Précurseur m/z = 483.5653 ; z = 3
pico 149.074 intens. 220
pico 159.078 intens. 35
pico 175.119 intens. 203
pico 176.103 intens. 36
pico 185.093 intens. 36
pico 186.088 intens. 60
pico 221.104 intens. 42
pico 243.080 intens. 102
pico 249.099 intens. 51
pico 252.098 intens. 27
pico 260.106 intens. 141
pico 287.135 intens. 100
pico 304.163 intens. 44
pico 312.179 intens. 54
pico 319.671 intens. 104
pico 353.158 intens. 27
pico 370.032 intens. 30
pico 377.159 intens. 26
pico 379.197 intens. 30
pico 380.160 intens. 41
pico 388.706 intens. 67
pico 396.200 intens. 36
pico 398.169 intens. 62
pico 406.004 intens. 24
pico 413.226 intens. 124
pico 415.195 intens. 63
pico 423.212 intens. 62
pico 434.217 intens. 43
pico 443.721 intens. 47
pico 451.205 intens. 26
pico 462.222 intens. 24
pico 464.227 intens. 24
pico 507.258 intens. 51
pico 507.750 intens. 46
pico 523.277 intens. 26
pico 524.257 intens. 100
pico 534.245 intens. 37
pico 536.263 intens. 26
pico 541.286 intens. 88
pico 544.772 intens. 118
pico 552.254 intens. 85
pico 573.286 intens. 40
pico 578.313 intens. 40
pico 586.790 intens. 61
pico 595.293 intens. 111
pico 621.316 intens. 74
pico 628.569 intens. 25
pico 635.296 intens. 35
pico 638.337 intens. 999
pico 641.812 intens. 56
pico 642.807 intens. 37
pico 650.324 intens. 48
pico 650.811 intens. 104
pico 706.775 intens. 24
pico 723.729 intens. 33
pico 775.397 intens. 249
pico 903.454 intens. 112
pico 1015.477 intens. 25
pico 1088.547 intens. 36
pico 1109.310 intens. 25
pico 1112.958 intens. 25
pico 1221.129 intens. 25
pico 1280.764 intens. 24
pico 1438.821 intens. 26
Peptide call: MQTGQQHPQTHR, probability 0.99
Explained intensity: 70%
Bond coverage: 9 of 11
From protein: Dedicator of cytokinesis protein 2 (DOCK2, Q92608)
Taxon: Homo sapiens
Labelled peaks:
m/z 638.34: y5
m/z 775.40: y6
m/z 175.12: y1
m/z 260.11: b2
m/z 413.23: y3
m/z 544.77: y9²⁺
m/z 903.45: y7
m/z 595.29: y10²⁺
m/z 650.81: y11-NH3²⁺
m/z 319.67: y5²⁺
m/z 243.08: b2-NH3
m/z 524.26: y4-NH3
m/z 287.14: internal QTG
m/z 541.29: y4
m/z 621.32: y5-NH3
m/z 415.20: internal QTGQ
m/z 586.79: y10-NH3²⁺
m/z 186.09: internal GQ
m/z 312.18: y2
m/z 507.26: y8-H2O²⁺
m/z 650.32: y11-H2O²⁺
m/z 443.72: y7-NH3²⁺
m/z 507.75: y8-NH3²⁺
m/z 1088.55: y9
m/z 396.20: y3-NH3
m/z 159.08: internal TG
m/z 379.20: y6-H2O²⁺
m/z 536.26: y9-NH3²⁺
m/z 523.28: y4-H2O
m/z 451.21: internal GQQH
m/z 464.23: internal HPQT

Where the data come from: Source organism: Homo sapiens. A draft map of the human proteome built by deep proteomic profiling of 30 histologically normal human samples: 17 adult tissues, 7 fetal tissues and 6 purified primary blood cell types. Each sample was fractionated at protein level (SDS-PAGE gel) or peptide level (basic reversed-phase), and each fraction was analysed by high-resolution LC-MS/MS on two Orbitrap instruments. Dissociation method: HCD.